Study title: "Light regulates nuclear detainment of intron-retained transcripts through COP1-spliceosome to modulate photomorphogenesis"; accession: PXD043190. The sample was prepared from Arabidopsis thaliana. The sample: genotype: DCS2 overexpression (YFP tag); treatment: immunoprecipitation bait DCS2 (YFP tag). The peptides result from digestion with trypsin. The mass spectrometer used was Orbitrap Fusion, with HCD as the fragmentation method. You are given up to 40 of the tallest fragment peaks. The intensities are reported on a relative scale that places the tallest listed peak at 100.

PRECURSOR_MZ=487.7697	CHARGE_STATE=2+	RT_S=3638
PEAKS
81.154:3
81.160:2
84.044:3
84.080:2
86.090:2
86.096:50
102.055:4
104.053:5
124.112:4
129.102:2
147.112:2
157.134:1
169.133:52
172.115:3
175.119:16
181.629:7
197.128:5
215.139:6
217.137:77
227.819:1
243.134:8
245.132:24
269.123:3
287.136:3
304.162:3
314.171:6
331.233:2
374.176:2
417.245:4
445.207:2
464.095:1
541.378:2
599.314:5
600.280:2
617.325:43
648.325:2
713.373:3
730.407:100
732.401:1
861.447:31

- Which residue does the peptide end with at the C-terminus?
  Arginine (R).

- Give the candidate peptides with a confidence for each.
  IMLEAIER [0.99]

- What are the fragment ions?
  730.407 = y(6) | 217.137 = a(2) | 86.096 = imm(L/I) | 617.325 = y(5) | 861.447 = y(7) | 245.132 = b(2) | 175.119 = y(1) | 243.134 = int LE | 215.139 = int LE-CO | 314.171 = int LEA | 104.053 = imm(M) | 599.314 = y(5)-H2O | 417.245 = y(3) | 102.055 = imm(E) | 304.162 = y(2) | 287.136 = y(2)-NH3 | 84.044 = imm(E-H2O) | 374.176 = int MLE

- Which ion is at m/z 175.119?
  m/z 175.119 is assigned as y(1), that is, the last residue (R), charge 1+.